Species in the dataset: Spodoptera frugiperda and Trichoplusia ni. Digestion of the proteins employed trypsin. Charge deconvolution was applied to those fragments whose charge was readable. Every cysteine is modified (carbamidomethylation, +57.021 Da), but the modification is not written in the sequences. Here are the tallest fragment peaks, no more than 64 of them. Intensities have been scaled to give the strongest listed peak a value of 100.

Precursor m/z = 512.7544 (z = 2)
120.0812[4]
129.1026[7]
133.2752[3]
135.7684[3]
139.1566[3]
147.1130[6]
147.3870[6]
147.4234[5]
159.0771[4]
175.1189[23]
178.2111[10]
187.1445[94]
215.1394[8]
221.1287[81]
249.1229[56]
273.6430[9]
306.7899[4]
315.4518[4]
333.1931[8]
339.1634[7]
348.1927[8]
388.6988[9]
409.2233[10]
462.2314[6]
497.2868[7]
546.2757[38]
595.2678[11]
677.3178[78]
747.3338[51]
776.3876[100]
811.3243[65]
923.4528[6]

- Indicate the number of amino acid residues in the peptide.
  8 residues in total.

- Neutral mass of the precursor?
  1023.494 Da. Working: subtract the proton mass 1.00728 from the m/z, then multiply by 2.

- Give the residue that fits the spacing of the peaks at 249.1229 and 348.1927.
  The gap is 99.0698, which matches valine (V), residue mass 99.0684.

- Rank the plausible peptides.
  1) TFVMHYAR 99%

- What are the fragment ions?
  175.1189: y1 +R, 409.2233: y3 +YA, 546.2757: y4 +H, 273.6430: y4^2+, 677.3178: y5 +M, 339.1634: y5^2+, 776.3876: y6 +V, 388.6988: y6^2+, 923.4528: y7 +F, 462.2314: y7^2+, 249.1229: b2 +TF, 348.1927: b3 +V, 221.1287: a2, 120.0812: imm F

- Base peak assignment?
  The peak at m/z 776.3876 belongs to y6, i.e. the last 6 residues (VMHYAR), charge 1+.